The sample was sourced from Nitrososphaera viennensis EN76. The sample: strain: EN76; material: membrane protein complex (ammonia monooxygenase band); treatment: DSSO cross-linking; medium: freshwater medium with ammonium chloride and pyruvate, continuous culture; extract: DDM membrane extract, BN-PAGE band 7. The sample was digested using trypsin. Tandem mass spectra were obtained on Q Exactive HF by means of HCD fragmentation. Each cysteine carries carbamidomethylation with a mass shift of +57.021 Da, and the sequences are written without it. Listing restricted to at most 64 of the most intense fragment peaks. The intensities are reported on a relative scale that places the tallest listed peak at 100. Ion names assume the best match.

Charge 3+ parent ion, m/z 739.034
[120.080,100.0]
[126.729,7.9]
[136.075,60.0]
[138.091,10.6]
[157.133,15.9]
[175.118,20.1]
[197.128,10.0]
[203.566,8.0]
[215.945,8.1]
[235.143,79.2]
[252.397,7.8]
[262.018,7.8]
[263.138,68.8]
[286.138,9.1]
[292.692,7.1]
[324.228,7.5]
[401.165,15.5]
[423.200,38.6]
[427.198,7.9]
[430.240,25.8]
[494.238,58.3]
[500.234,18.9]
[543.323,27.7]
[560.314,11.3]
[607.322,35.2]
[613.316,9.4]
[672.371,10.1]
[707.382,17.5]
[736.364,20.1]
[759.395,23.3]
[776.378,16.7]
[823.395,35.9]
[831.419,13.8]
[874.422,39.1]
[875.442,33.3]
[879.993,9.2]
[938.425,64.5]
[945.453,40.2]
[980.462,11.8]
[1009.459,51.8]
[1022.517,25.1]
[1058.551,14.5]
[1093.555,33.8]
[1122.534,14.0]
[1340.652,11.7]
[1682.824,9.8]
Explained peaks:
  175.118 y1
  423.200 y3
  494.238 y4
  607.322 y5
  736.364 y6
  823.395 y7
  938.425 y8
  1009.459 y9
  1122.534 y10
  1340.652 y12
  263.138 b2
  776.378 b7
  875.442 b8
  1022.517 b9
  1093.555 b10
  430.240 y4-64
  543.323 y5-64
  759.395 y7-64
  874.422 y8-64
  1058.551 y10-64
  235.143 a2
  286.138 internal-IN(+0.98)G
  401.165 internal-N(+0.98)GID
  120.080 F immonium
  136.075 Y immonium
Candidate: VYIN(+0.98)GIDVFALADSEIATM(+15.99)R (confidence 90%)
PTMs: deamidation on N4 and oxidation on M19 | Backbone bonds with an ion: 13 of 19 | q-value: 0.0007